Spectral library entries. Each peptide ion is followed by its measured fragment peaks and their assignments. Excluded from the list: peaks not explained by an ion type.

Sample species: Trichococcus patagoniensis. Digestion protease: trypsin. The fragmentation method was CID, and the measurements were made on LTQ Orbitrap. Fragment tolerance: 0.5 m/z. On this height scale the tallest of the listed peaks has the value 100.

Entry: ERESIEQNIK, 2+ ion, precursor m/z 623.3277
286.1 4 b_2
484.1 7 b_4-H2O
502.3 10 y_4 or b_4
558.8 27 y_9 2+
587.3 2 a_5
614.5 100 precursor-H2O 2+
744.4 18 y_6 or b_6
872.4 23 b_7
873.3 5 b_7 isotope
968.4 5 b_8-H2O
986.4 22 b_8
987.2 3 b_8 isotope
1099.3 24 b_9
1100.5 6 b_9 isotope
Est. probability: 99%

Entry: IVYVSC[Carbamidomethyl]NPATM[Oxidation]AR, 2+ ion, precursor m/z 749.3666
246.0 3 y_2
376.0 11 b_3
393.1 7 y_3
447.2 4 a_4
474.9 12 b_4
494.1 13 y_4
512.2 7 y_9 2+
544.1 4 b_5-H2O
561.8 10 y_10 2+
565.3 4 y_5
643.2 67 y_11 2+
662.2 46 y_6
722.1 16 b_6
740.0 9 precursor-H2O 2+
776.2 45 y_7
836.1 17 b_7
936.2 39 y_8
1004.0 14 b_9
1005.3 8 y_9-H2O
1023.4 100 y_9
1087.2 4 b_10-H2O
1122.3 30 y_10
1234.3 5 b_11-H2O
1252.2 14 b_11
1285.5 14 y_11
1323.3 12 b_12
Est. probability: 99%